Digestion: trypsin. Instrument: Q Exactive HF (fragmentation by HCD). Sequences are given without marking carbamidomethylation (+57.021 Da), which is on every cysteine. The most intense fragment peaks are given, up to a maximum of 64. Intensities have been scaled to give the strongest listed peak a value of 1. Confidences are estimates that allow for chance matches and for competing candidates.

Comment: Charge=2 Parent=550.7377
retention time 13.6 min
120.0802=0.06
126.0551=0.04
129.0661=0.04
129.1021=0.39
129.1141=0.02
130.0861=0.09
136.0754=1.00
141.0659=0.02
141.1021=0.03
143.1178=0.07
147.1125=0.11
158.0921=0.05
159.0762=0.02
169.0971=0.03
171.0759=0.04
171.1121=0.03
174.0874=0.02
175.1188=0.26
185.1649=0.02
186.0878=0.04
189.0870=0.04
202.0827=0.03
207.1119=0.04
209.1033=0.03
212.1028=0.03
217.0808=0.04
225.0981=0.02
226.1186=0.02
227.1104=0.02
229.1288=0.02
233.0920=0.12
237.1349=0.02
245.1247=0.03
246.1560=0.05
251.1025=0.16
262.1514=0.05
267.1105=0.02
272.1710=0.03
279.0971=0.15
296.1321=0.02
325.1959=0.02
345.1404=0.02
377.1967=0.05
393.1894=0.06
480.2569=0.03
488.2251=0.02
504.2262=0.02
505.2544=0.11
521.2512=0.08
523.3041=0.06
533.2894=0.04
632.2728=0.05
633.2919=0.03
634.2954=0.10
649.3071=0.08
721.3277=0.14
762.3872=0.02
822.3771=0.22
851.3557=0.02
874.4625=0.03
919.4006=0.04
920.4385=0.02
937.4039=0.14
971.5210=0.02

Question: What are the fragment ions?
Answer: 129.1141 (imm. R), 136.0754 (imm. Y), 158.0921 (y1-NH3+), 171.0759 (internal TS-H2O), 175.1188 (y1+), 189.0870 (internal TS), 217.0808 (internal DT), 229.1288 (y2-NH3+), 246.1560 (y2+), 251.1025 (a2+), 279.0971 (b2+), 345.1404 (internal SEQ), 377.1967 (y3+), 488.2251 (y4-NH3+), 505.2544 (y4+), 634.2954 (y5+), 721.3277 (y6+), 822.3771 (y7+), 919.4006 (y8-H2O+), 937.4039 (y8+)

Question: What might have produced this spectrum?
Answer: YDTSEQMAR
Estimated probability: 99%

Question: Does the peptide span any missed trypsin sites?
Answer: Zero.

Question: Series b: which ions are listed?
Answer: b2.

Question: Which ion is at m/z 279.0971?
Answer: At m/z 279.0971 the ion is b2+, which denotes the first 2 residues (YD), charge 1+.

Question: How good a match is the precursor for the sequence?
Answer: The theoretical value, m/z 550.7375, yields a relative error of +0.4 ppm.